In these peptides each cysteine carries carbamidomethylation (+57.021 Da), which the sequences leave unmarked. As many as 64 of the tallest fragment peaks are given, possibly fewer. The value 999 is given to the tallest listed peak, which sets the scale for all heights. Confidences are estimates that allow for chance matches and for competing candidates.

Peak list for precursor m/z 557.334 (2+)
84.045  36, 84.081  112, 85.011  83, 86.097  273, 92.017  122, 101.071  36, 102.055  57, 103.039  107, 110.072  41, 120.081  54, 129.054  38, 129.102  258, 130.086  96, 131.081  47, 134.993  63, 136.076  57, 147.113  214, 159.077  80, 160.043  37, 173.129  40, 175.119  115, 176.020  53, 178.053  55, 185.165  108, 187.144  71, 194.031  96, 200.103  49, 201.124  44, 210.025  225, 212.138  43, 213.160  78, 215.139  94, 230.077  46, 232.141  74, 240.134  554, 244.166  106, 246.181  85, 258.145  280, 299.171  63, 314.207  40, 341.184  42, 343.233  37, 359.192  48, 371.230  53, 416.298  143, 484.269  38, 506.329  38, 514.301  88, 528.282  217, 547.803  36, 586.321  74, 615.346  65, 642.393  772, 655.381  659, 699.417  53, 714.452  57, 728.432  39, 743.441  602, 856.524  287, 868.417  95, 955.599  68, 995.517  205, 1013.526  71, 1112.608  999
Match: GTVITPEIRK
Conf.: 0.99
Other candidates: -
Chemical formula: C49H88N14O15 | Matched intensity: 45% | Bonds covered: 6 of 9 | Protein match: Endoplasmic reticulum transmembrane helix translocase (SPF1, P39986) | Protein positions: 899-908 | Organism: Saccharomyces cerevisiae | Observed mass: 1112.653 Da | Order not fixed by the main ion series: G1-T2, P6-E7, I8-R9
Marked peaks: 84.05 = imm. E-H2O; 84.08 = imm. K-NH3; 86.10 = imm. L/I; 102.06 = imm. E; 129.10 = y1-H2O; 130.09 = y1-NH3; 131.08 = a2; 147.11 = y1; 159.08 = b2; 240.13 = b3-H2O; 258.15 = b3; 314.21 = int. TVI; 343.23 = a4; 371.23 = b4; 416.30 = y3; 642.39 = y5; 743.44 = y6; 856.52 = y7; 955.60 = y8

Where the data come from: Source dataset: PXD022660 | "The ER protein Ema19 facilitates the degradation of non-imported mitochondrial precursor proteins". The study covers Chlamydomonas reinhardtii and Saccharomyces cerevisiae. Sample conditions: material: cell lysate; medium: full medium with 2% glucose; extract: GFP-Trap co-immunoprecipitation, on-bead tryptic digest. The protease here was trypsin. Instrument | Q Exactive HF. These are deconvoluted peaks, so an ion of higher charge, the precursor included, can appear at its 1+ m/z.